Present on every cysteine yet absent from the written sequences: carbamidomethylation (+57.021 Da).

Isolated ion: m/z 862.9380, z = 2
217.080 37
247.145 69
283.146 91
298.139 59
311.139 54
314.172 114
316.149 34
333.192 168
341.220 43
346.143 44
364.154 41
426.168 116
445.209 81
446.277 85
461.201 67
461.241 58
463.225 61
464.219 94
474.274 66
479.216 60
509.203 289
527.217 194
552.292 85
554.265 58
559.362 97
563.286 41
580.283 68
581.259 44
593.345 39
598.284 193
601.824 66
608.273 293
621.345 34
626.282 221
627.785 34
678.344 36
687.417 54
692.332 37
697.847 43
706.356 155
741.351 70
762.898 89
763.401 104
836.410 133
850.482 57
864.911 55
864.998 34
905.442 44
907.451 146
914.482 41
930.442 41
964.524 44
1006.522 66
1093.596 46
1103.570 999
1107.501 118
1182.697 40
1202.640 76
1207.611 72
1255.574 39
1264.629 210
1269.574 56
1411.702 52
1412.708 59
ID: EALFGDQNYQLIWK
Estimated confidence: 0.99
Molecular formula: C81H117N19O23; Error: +2.6 ppm; Bond coverage: 10 of 13; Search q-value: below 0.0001; Neutral mass: 1723.861 Da; Residues the ladder does not order: E1-A2, D6-Q7, W13-K14
Fragment ions: 1264.629 [y10+], 333.192 [y2+], 706.356 [y11++], 314.172 [b3+], 763.401 [y12++ isotope], 559.362 [y4+], 762.898 [y12++], 446.277 [y3+], 1207.611 [y9+], 1412.708 [y11+ isotope], 461.241 [b4+], 850.482 [y6+], 687.417 [y5+], 1411.702 [y11+], 964.524 [y7+], 697.847 [y11-NH3++]

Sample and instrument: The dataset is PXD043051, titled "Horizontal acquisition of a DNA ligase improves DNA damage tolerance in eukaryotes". The analysed material came from Adineta vaga. The sample: material: whole animal soluble protein extract. Peptides were produced with trypsin as the protease. Analysis was carried out on timsTOF Pro.